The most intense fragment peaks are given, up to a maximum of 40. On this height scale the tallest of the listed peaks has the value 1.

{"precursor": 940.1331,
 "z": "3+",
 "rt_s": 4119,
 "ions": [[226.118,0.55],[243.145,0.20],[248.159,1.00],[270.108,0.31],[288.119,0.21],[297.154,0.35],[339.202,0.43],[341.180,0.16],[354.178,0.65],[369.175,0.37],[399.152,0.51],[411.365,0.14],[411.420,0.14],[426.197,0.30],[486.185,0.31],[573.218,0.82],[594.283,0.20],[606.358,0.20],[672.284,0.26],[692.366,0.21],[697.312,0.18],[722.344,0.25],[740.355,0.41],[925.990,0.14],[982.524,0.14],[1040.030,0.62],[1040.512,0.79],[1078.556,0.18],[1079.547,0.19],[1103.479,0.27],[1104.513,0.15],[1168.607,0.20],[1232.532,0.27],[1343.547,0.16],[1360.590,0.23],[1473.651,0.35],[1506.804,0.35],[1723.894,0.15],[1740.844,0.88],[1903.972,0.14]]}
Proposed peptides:
#1 EASVGPAQPQLPAVLQESRTSVSSC[Trioxidation]TK (confidence 40%)
Observed mass: 2817.377 Da
Annotated peaks: 248.159 is y2, 399.152 is y3, 486.185 is y4, 573.218 is y5, 672.284 is y6, 1103.479 is y10, 1232.532 is y11, 1360.590 is y12, 1740.844 is y16, 1040.030 is y19^2, 288.119 is b3, 740.355 is b8, 1078.556 is b11, 270.108 is b3-H2O, 369.175 is b4-H2O, 426.197 is b5-H2O, 594.283 is b7-H2O, 722.344 is b8-H2O, 226.118 is QP internal, 297.154 is PAQ internal, 339.202 is PQL internal, 341.180 is SVGP internal, 354.178 is QPQ internal, 606.358 is PQLPAV internal

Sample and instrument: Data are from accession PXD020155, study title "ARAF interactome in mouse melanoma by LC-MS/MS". Sample source (organism): Mus musculus. Sample details: strain: NRAS-mutated mouse melanoma cells; material: cultured melanoma cells; medium: HAM F-12 with 10% fetal bovine serum; extract: anti-ARAF immunoprecipitation, on-bead tryptic digest. The sample was digested using trypsin. Peptides were fragmented with HCD and the spectra were recorded on Q Exactive HF-X.